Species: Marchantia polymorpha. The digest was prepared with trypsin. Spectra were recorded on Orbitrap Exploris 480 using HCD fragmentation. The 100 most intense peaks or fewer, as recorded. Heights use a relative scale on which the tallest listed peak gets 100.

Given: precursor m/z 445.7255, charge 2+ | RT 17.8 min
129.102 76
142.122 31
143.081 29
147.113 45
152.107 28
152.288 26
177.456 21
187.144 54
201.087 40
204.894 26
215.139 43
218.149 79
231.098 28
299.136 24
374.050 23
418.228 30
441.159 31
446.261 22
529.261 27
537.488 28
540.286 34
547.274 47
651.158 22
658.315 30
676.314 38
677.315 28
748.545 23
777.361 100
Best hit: LTEEAEAK
Chance of being right: 99%
Other possibilities: n/a
Modifications: none
Molecular formula: C37H63N9O16
Calculated monoisotopic mass: 889.4393 Da
Error: -3.2 ppm
Intensity explained: 61%
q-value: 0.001
Observed mass: 889.436 Da
Fragment ions: 129.102 (y1-H2O+); 147.113 (y1+); 187.144 (a2+); 201.087 (int(EA)); 215.139 (b2+); 218.149 (y2+); 231.098 (int(TE)); 418.228 (y4+); 529.261 (y5-H2O+); 547.274 (y5+); 676.314 (y6+); 677.315 (y6+ M+1); 777.361 (y7+)